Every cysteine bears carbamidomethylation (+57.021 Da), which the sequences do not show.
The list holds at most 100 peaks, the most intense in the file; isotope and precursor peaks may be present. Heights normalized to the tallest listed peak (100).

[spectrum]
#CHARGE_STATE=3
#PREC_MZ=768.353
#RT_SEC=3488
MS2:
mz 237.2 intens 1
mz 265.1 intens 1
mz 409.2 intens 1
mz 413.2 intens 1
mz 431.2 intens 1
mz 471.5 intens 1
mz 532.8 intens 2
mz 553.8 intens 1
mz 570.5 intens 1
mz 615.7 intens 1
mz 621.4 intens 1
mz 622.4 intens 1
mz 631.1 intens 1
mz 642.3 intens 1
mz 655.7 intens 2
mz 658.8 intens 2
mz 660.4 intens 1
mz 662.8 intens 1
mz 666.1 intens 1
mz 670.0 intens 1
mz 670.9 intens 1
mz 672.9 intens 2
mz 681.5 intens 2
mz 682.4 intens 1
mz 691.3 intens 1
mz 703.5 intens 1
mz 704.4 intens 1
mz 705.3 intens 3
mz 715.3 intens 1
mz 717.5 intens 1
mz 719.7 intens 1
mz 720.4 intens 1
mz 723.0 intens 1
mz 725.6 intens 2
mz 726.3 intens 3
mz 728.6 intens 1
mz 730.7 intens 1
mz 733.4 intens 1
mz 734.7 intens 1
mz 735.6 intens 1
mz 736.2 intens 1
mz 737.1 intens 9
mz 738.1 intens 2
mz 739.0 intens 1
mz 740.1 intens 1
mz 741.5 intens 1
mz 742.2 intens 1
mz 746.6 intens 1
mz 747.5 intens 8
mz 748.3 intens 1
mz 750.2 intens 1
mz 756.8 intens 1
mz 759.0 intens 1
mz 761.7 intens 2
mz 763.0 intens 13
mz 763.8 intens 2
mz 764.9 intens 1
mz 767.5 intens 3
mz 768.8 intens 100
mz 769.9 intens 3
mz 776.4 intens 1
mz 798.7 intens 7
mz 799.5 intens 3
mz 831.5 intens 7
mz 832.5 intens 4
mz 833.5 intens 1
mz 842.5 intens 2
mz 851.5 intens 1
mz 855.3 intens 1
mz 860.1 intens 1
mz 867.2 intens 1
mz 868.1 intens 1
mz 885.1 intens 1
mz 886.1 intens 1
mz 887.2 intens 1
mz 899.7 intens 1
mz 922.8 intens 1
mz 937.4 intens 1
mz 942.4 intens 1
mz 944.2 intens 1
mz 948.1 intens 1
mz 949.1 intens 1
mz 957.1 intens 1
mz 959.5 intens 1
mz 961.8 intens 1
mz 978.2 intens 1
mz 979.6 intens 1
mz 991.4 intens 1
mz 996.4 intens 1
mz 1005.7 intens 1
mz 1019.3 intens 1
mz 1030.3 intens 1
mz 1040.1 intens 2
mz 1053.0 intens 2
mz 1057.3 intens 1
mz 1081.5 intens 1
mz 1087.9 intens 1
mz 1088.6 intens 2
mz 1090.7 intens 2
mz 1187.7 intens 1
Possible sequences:
- KPTEDM(+15.99)CLTDHQPLPDFSR [highly likely, 90%]
Modified residues: oxidation on M6
Monoisotopic mass: 2302.0358 Da
Matched intensity: 12%
Source protein: Bromodomain adjacent to zinc finger domain protein 2A (BAZ2A, Q9UIF9)
Position in protein: 822-840
Order taken from the database: K1-D5, M6-L8, T9-H11, P13-L14, P15-D16, S18-R19
What each peak is: 409.2 y3, 621.4 y5, 672.9 b11^2, 681.5 b17^3, 737.1 b12^2, 831.5 y7, 832.5 y7+i, 867.2 y14^2, 948.1 b16^2, 959.5 y8, 991.4 b8

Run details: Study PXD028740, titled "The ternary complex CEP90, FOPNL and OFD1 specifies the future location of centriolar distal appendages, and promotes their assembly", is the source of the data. Sample from Homo sapiens. The enzyme used for digestion was trypsin. Fragmentation was carried out by CID, with Orbitrap Fusion as the instrument. MS2 resolution: low (0.5 m/z tolerance).